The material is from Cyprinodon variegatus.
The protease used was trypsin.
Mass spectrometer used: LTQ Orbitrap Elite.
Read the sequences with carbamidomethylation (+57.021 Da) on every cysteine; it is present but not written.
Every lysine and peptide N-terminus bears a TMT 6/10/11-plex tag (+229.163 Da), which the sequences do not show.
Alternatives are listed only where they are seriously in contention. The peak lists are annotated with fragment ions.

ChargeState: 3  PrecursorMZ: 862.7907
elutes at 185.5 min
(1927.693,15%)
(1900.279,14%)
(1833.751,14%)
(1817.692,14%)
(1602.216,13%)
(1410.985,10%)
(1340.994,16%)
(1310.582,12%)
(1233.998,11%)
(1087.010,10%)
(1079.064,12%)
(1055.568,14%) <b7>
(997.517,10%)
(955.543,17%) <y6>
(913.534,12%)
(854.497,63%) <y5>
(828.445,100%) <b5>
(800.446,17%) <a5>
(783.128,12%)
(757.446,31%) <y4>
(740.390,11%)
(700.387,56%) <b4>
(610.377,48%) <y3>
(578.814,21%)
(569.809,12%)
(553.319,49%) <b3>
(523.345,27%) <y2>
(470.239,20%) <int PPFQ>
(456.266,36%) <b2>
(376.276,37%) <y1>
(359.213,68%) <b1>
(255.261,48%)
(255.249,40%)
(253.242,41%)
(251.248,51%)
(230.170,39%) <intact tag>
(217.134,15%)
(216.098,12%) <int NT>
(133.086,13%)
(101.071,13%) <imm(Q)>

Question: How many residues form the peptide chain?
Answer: Its length is 18 residues.

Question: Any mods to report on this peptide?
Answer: No, none.

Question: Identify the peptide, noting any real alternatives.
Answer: EPPFQLNTMNVMTPFSFK
Confidence: 99%
Other candidates: -

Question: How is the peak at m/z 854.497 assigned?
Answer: The peak at m/z 854.497 is y5: the last 5 residues (PFSFK), charge 1+.

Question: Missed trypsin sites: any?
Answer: None.

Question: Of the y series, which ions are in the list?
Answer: y1, y2, y3, y4, y5 and y6.